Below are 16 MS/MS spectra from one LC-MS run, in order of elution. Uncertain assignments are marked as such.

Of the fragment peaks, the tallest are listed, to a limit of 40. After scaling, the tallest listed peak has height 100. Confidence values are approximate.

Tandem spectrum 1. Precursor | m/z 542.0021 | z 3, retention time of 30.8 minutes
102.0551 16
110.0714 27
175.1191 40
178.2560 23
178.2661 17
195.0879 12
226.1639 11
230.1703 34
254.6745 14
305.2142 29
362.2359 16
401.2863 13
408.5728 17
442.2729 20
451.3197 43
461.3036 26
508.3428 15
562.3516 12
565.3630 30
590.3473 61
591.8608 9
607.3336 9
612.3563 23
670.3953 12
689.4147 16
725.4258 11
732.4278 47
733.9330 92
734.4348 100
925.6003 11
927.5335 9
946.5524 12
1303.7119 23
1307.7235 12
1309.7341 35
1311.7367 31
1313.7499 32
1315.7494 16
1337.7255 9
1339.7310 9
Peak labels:
175.1191: y1 +R
401.2863: y3 +LL
591.8608: y7++
442.2729: b1 +(+304.21)-H
612.3563: b5++
102.0551: immonium E
110.0714: immonium H
305.2142: cleaved tag
Possible peptides: {"(+304.21)-HGK(+304.21)YELLR": "highly likely, 85%"}
Backbone bonds with an ion: 3 of 7; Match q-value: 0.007; Species: Mus musculus; Measured neutral mass: 1622.984 Da; Stretches of unproven order: G2-E5

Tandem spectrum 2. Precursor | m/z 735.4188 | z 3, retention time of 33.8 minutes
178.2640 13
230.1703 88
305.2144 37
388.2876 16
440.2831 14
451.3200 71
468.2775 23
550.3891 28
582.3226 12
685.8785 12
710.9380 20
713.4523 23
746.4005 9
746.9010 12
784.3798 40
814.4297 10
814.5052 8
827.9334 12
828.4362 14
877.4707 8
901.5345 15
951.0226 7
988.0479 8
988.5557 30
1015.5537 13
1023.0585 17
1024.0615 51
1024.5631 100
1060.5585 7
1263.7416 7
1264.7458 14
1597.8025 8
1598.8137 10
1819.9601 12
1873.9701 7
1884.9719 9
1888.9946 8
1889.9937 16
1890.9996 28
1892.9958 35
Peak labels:
451.3200: y1 +K(+304.21)
550.3891: y2 +V
713.4523: y3 +Y
814.5052: y4 +T
901.5345: y5 +S
988.5557: y6 +S
710.9380: y7++ +K(+304.21)
468.2775: b1 +(+304.21)-Y
582.3226: b2 +N
784.3798: b4 +SD
746.4005: b8++
827.9334: b9++ +Y
877.4707: b10++ +V
440.2831: a1
305.2144: cleaved tag
746.9010: b8++ isotope
828.4362: b9++ isotope
Possible peptides: {"(+304.21)-YNSDK(+304.21)SSTYVK(+304.21)": "almost certain, 99%"}
Backbone bonds with an ion: 9 of 10; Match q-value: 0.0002; Species: Mus musculus; Measured neutral mass: 2203.235 Da; Stretches of unproven order: S3-D4

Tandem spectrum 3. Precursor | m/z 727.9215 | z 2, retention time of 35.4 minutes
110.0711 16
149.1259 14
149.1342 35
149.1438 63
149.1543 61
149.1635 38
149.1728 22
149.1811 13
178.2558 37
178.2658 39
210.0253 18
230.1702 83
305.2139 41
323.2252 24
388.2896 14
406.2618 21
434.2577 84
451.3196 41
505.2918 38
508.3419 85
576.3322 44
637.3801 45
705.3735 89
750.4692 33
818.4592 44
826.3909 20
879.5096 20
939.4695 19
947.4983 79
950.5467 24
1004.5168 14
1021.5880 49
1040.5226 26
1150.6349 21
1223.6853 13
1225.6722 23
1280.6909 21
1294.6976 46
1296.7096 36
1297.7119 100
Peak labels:
451.3196: y1 +K(+304.21)
508.3419: y2 +G
637.3801: y3 +E
750.4692: y4 +L
879.5096: y5 +E
950.5467: y6 +A
1021.5880: y7 +A
434.2577: b1 +(+304.21)-E
505.2918: b2 +A
576.3322: b3 +A
705.3735: b4 +E
818.4592: b5 +L
947.4983: b6 +E
1004.5168: b7 +G
406.2618: a1
305.2139: cleaved tag
Possible peptides: {"(+304.21)-EAAELEGK(+304.21)": "almost certain, 99%"}
Backbone bonds with an ion: 7 of 7; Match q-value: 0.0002; Species: Mus musculus; Measured neutral mass: 1453.828 Da; Stretches of unproven order: none

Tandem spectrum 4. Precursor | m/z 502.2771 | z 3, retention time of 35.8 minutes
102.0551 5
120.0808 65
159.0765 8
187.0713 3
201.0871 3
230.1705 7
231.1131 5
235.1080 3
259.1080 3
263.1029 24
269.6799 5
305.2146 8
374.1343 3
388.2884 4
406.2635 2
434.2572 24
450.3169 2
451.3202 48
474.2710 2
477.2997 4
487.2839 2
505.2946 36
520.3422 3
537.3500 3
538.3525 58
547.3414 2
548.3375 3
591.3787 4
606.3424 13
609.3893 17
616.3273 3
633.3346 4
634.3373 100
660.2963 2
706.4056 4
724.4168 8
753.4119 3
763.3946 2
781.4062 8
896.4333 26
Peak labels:
451.3202: y1 +K(+304.21)
538.3525: y2 +S
269.6799: y2++
609.3893: y3 +A
724.4168: y4 +D
434.2572: b1 +(+304.21)-E
505.2946: b2 +A
634.3373: b3 +E
781.4062: b4 +F
896.4333: b5 +D
520.3422: y2-H2O
591.3787: y3-H2O
706.4056: y4-H2O
487.2839: b2-H2O
616.3273: b3-H2O
763.3946: b4-H2O
406.2635: a1
477.2997: a2
606.3424: a3
753.4119: a4
159.0765: internal AS
187.0713: internal DA
201.0871: internal AE
235.1080: internal FD-CO
263.1029: internal FD
102.0551: immonium E
120.0808: immonium F
305.2146: cleaved tag
Possible peptides: {"(+304.21)-EAEFDASK(+304.21)": "almost certain, 99%"}
Backbone bonds with an ion: 7 of 7; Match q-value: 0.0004; Species: Mus musculus; Measured neutral mass: 1503.809 Da; Stretches of unproven order: none

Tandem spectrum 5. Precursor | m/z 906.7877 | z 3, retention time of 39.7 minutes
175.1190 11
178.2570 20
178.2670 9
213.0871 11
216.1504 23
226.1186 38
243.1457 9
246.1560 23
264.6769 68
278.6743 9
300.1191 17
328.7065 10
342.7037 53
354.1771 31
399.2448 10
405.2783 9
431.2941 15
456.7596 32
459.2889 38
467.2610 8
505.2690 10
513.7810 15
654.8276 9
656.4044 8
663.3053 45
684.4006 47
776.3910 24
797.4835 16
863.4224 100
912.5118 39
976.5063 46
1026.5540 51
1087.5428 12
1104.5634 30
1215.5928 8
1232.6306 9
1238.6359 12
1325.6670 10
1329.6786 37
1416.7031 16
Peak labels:
175.1190: y1 +R
246.1560: y2 +A
663.3053: y6
776.3910: y7 +I
863.4224: y8 +S
1104.5634: y10 +QI
1232.6306: y11 +Q
1329.6786: y12 +P
1416.7031: y13 +S
976.5063: b6
1087.5428: y10-NH3
1215.5928: y11-NH3
459.2889: b2-CH4SO
684.4006: b4-CH4SO
797.4835: b5-CH4SO
912.5118: b6-CH4SO
1026.5540: b7-CH4SO
1238.6359: b9-CH4SO
1325.6670: b10-CH4SO
300.1191: internal PDS
354.1771: internal PQQ
467.2610: internal PQQI
Possible peptides: {"(+304.21)-M(+15.99)APQLDNPDSPQQISISNSEAR": "highly likely, 90%"}
Backbone bonds with an ion: 10 of 21; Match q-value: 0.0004; Species: Mus musculus; Measured neutral mass: 2717.341 Da; Stretches of unproven order: M1-D6, N7-D9, Q13-I14, S17-E20

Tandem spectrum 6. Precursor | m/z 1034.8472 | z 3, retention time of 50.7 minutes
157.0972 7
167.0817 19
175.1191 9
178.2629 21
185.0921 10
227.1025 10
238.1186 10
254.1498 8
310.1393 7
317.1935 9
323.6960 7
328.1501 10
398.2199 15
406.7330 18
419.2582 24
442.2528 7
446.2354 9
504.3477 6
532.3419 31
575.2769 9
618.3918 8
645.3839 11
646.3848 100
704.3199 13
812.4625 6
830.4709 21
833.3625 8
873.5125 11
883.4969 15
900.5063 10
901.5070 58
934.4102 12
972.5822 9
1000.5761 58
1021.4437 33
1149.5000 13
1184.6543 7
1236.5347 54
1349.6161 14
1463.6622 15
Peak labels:
175.1191: y1 +R
317.1935: y3 +AA
446.2354: y4 +E
575.2769: y5 +E
704.3199: y6 +E
833.3625: y7 +E
934.4102: y8 +T
1021.4437: y9 +S
1149.5000: y10 +Q
1236.5347: y11 +S
1349.6161: y12 +L
1463.6622: y13 +N
419.2582: b1 +(+304.21)-N
532.3419: b2 +L
646.3848: b3 +N
830.4709: b5 +PS
901.5070: b6 +A
1000.5761: b7 +V
1184.6543: b9 +PS
812.4625: b5-H2O
883.4969: b6-H2O
504.3477: a2
618.3918: a3
873.5125: a6
972.5822: a7
157.0972: internal PS-CO
167.0817: internal PS-H2O
185.0921: internal PS
227.1025: internal PE
310.1393: internal PET-H2O
328.1501: internal PET
Possible peptides: {"(+304.21)-NLNPSAVPSPETQNLSQSTEEEEAAR": "almost certain, 99%"}
Backbone bonds with an ion: 19 of 25; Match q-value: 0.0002; Species: Mus musculus; Measured neutral mass: 3101.520 Da; Stretches of unproven order: P4-S5, P8-S9, P10-Q13

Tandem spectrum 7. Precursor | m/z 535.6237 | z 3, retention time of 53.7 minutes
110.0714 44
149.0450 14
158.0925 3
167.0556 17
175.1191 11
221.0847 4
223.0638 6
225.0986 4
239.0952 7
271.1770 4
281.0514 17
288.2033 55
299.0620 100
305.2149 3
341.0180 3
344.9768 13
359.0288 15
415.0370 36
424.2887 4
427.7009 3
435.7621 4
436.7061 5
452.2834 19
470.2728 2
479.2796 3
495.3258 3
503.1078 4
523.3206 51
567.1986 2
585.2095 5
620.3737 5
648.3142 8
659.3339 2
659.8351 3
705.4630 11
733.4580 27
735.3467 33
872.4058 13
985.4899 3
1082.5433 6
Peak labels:
175.1191: y1 +R
288.2033: y2 +L
648.3142: y5 +MND
735.3467: y6 +S
872.4058: y7 +H
436.7061: y7++
985.4899: y8 +L
1082.5433: y9 +P
452.2834: b1 +(+304.21)-F
523.3206: b2 +A
620.3737: b3 +P
733.4580: b4 +L
435.7621: b5++ +H
479.2796: b6++ +S
659.3339: b9++ +MND
158.0925: y1-NH3
271.1770: y2-NH3
427.7009: y7-H2O++
470.2728: b6-H2O++
424.2887: a1
495.3258: a2
705.4630: a4
225.0986: internal HS
110.0714: immonium H
305.2149: cleaved tag
659.8351: b9++ isotope
Possible peptides: {"(+304.21)-FAPLHSMNDLR": "almost certain, 99%"}
Backbone bonds with an ion: 8 of 10; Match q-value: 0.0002; Species: Mus musculus; Measured neutral mass: 1603.849 Da; Stretches of unproven order: M7-D9

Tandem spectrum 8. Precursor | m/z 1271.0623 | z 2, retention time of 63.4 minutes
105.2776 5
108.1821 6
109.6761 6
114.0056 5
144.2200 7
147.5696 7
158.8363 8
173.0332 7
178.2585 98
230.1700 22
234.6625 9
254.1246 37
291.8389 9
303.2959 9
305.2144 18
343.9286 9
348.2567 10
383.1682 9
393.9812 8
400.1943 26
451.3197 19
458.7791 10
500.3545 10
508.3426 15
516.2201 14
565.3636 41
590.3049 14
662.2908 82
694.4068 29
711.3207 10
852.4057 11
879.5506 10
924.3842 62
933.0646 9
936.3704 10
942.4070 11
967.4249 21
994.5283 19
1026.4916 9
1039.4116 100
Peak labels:
451.3197: y1 +K(+304.21)
508.3426: y2 +G
565.3636: y3 +G
694.4068: y4 +E
994.5283: y7 +GGW
400.1943: b4
662.2908: b6 +FD
924.3842: b8 +FD
1039.4116: b9 +D
383.1682: b4-NH3
305.2144: cleaved tag
Possible peptides: {"(+42.01)-SGGRFDFDDGGAYC(+57.02)GGWEGGK(+304.21)": "highly likely, 90%"}
Backbone bonds with an ion: 9 of 20; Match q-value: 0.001; Species: Mus musculus; Measured neutral mass: 2540.110 Da; Stretches of unproven order: S1-R4, F5-D6, F7-D8, G10-C14, G15-W17

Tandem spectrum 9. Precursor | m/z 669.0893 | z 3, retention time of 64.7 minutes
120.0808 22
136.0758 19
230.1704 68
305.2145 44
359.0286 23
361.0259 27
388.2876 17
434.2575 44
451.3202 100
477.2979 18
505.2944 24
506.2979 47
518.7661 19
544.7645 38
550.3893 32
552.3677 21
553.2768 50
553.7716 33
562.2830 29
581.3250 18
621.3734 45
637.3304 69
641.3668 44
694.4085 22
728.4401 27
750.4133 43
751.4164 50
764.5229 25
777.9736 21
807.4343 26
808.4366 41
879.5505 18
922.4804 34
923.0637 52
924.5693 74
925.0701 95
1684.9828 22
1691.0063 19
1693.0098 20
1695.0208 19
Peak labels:
451.3202: y1 +K(+304.21)
550.3893: y2 +V
764.5229: y4 +TL
879.5505: y5 +D
434.2575: b1 +(+304.21)-E
581.3250: b2 +F
694.4085: b3 +I
621.3734: b5++ +K(+304.21)D
728.4401: b7++ +TL
777.9736: b8++ +V
120.0808: immonium F
305.2145: cleaved tag
Possible peptides: {"(+304.21)-EFIK(+304.21)DTLVK(+304.21)": "almost certain, 99%"}
Backbone bonds with an ion: 7 of 8; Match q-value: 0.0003; Species: Mus musculus; Measured neutral mass: 2004.246 Da; Stretches of unproven order: T6-L7

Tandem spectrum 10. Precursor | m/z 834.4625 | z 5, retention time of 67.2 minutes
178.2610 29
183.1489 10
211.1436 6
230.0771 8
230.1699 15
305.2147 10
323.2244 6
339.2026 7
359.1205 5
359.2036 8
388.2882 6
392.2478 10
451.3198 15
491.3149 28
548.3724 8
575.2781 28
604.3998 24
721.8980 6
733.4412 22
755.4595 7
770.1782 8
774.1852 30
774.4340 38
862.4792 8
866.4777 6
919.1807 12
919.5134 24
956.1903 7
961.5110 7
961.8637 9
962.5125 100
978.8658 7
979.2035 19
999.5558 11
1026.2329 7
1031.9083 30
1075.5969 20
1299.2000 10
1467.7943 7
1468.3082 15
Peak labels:
359.2036: y3 +SPR
575.2781: y5 +SE
862.4792: y19+++
919.1807: y21+++ +GL
961.8637: y22+++ +Q
999.5558: y23+++ +L
1031.9083: y24+++ +P
392.2478: b1 +(+304.21)-S
491.3149: b2 +V
604.3998: b3 +L
733.4412: b4 +E
962.5125: b7 +GGD
1075.5969: b8 +I
183.1489: internal IP-CO
211.1436: internal IP
230.0771: internal GGD
339.2026: internal PLQ
359.1205: internal EGGD
305.2147: cleaved tag
919.5134: y21+++ isotope
Possible peptides: {"(+304.21)-SVLEGGDIPLQGLSGLK(+304.21)RPSSSASTK(+304.21)DSESPR": "highly likely, 90%"}
Backbone bonds with an ion: 12 of 31; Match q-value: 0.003; Measured neutral mass: 4167.276 Da; Stretches of unproven order: G5-D7, G12-L13, S14-D27, S28-E29, S30-R32

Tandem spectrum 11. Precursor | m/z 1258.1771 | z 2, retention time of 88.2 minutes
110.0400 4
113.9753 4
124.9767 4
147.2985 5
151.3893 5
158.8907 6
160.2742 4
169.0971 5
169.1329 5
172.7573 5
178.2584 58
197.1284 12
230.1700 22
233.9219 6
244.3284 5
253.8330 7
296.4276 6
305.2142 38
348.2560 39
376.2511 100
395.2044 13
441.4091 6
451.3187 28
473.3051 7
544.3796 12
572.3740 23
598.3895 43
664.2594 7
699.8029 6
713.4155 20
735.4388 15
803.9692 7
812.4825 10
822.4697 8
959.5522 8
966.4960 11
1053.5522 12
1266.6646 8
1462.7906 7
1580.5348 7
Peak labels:
451.3187: y1 +K(+304.21)
598.3895: y2 +F
713.4155: y3 +D
812.4825: y4 +V
959.5522: y5 +F
1266.6646: y8 +SGY
1462.7906: y10 +PV
376.2511: b1 +(+304.21)-A
473.3051: b2 +P
572.3740: b3 +V
735.4388: b4 +Y
822.4697: b5 +S
1053.5522: b8 +GSS
348.2560: a1
544.3796: a3
169.1329: internal PV-CO
197.1284: internal PV
305.2142: cleaved tag
Possible peptides: {"(+304.21)-APVYSGSSPVSGYFVDFK(+304.21)": "almost certain, 99%"}
Backbone bonds with an ion: 12 of 17; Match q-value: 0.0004; Species: Mus musculus; Measured neutral mass: 2514.340 Da; Stretches of unproven order: G6-S8, P9-V10, S11-Y13

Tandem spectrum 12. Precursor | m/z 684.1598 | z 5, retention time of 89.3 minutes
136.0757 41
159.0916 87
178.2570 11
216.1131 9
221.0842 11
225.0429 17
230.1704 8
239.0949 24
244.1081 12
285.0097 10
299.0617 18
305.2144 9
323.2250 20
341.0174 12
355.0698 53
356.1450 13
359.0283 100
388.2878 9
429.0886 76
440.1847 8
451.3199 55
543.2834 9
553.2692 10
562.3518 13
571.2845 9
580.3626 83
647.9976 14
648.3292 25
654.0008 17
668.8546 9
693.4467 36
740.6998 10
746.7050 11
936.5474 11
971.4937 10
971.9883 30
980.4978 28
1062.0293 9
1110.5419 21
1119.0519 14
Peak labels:
451.3199: y1 +K(+304.21)
580.3626: y2 +E
693.4467: y3 +L
936.5474: y5 +GW
980.4978: b15++
654.0008: b15+++
1062.0293: b16++ +Y
1119.0519: b17++ +N
562.3518: y2-H2O
668.8546: b9-NH3++
971.4937: b15-H2O++
971.9883: b15-NH3++
1110.5419: b17-NH3++
216.1131: internal GW-CO
244.1081: internal GW
136.0757: immonium Y
159.0916: immonium W
305.2144: cleaved tag
Possible peptides: {"(+304.21)-QEAHFSLVHYAGTVDYNIMGWLEK(+304.21)": "highly likely, 90%"}
Backbone bonds with an ion: 7 of 23; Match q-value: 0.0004; Species: Mus musculus; Measured neutral mass: 3415.763 Da; Stretches of unproven order: Q1-D15, I18-M19, G20-W21

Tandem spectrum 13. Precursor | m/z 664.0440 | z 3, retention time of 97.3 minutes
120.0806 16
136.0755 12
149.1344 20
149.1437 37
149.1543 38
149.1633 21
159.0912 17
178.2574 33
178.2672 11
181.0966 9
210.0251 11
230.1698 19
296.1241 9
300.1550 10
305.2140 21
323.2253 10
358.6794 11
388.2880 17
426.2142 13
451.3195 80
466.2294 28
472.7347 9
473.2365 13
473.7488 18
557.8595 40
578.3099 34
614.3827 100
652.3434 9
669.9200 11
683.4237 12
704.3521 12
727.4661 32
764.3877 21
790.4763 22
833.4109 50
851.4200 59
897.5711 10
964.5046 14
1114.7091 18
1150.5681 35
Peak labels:
451.3195: y1 +K(+304.21)
614.3827: y2 +Y
727.4661: y3 +L
897.5711: y5 +GL
578.3099: b3 +(+304.21)-SAD
764.3877: b4 +W
851.4200: b5 +S
964.5046: b6 +L
1150.5681: b8 +EG
833.4109: b5-H2O
300.1550: internal LEG
136.0755: immonium Y
159.0912: immonium W
305.2140: cleaved tag
Possible peptides: {"(+304.21)-SADWSLEGLLYK(+304.21)": "almost certain, 99%"}
Backbone bonds with an ion: 9 of 11; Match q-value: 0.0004; Species: Mus musculus; Measured neutral mass: 1989.110 Da; Stretches of unproven order: S1-D3

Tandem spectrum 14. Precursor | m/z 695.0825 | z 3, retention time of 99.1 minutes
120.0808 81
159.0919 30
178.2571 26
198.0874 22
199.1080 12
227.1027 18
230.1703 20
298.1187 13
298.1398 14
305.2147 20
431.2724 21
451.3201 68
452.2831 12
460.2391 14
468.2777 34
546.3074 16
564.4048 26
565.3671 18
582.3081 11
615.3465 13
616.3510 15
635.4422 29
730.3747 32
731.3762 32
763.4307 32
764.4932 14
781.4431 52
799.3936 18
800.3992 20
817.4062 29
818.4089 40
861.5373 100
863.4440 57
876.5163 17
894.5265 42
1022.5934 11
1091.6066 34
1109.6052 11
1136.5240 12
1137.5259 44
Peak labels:
451.3201: y1 +K(+304.21)
564.4048: y2 +L
635.4422: y3 +A
861.5373: y5 +PE
431.2724: y5++
452.2831: b1 +(+304.21)-F
565.3671: b2 +I
781.4431: b4 +ES
894.5265: b5 +I
1022.5934: b6 +Q
763.4307: b4-H2O
876.5163: b5-H2O
1091.6066: b7-H2O
199.1080: internal PE-CO
227.1027: internal PE
298.1398: internal PEA
120.0808: immonium F
305.2147: cleaved tag
Possible peptides: {"(+304.21)-FIESIQSIPEALK(+304.21)": "almost certain, 99%"}
Backbone bonds with an ion: 9 of 12; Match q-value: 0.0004; Species: Mus musculus; Measured neutral mass: 2082.226 Da; Stretches of unproven order: E3-S4, S7-I8, P9-E10

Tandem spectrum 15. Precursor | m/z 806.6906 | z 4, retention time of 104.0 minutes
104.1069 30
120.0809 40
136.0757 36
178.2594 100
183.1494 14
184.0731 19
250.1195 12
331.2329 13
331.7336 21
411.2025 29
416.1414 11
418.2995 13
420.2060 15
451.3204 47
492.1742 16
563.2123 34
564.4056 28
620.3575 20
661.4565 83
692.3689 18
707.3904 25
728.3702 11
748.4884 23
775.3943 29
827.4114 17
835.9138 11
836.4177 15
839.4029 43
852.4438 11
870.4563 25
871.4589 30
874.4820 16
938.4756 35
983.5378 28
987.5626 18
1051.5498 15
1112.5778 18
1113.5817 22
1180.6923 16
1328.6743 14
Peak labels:
451.3204: y1 +K(+304.21)
564.4056: y2 +L
661.4565: y3 +P
331.2329: y3++
748.4884: y4 +S
1180.6923: y8
620.3575: b3 +(+304.21)-ESV
707.3904: b4 +S
870.4563: b5 +Y
983.5378: b6 +L
1112.5778: b7 +E
852.4438: b5-H2O
120.0809: immonium F
136.0757: immonium Y
1113.5817: b7 isotope
Possible peptides: {"(+304.21)-ESVSYLESQQNTFLIPTSFSPLK(+304.21)": "highly likely, 90%"}
Backbone bonds with an ion: 10 of 22; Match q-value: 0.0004; Species: Mus musculus; Measured neutral mass: 3222.733 Da; Stretches of unproven order: E1-V3, S8-I15, P16-F19

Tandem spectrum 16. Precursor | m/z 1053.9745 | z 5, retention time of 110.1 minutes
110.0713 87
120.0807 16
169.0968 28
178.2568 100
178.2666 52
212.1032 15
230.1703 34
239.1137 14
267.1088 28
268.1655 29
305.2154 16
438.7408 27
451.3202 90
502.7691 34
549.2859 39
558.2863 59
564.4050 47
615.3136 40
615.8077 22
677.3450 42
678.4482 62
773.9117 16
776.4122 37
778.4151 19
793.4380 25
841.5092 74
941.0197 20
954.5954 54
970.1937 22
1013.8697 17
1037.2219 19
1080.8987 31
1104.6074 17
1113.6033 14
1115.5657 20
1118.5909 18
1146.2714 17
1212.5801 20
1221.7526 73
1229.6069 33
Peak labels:
451.3202: y1 +K(+304.21)
564.4050: y2 +L
678.4482: y3 +N
841.5092: y4 +Y
954.5954: y5 +L
1221.7526: y8 +PAV
549.2859: b2 +(+304.21)-ED
677.3450: b3 +Q
776.4122: b4 +V
1115.5657: b7-CH4SO
1229.6069: b8-CH4SO
169.0968: internal PA
212.1032: internal NP
239.1137: internal HE-CO
267.1088: internal HE
268.1655: internal PAV
110.0713: immonium H
120.0807: immonium F
305.2154: cleaved tag
Possible peptides: {"(+304.21)-EDQVM(+15.99)QQNPPK(+304.21)FDK(+304.21)IEDMAMLTFLHEPAVLYNLK(+304.21)": "about even, 50%", "(+304.21)-EDQVMQQNPPK(+304.21)FDK(+304.21)IEDM(+15.99)AMLTFLHEPAVLYNLK(+304.21)": "less likely, 20%", "(+304.21)-EDQVMQQNPPK(+304.21)FDK(+304.21)IEDMAM(+15.99)LTFLHEPAVLYNLK(+304.21)": "less likely, 20%"}
The site of the modification is ambiguous.
Measured neutral mass: 5264.836 Da

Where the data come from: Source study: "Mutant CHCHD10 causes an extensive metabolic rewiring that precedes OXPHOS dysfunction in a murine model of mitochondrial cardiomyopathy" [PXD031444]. The specimen is from Mus musculus. Protein cleavage by trypsin. MS instrument: Orbitrap Fusion Lumos | fragmentation: HCD.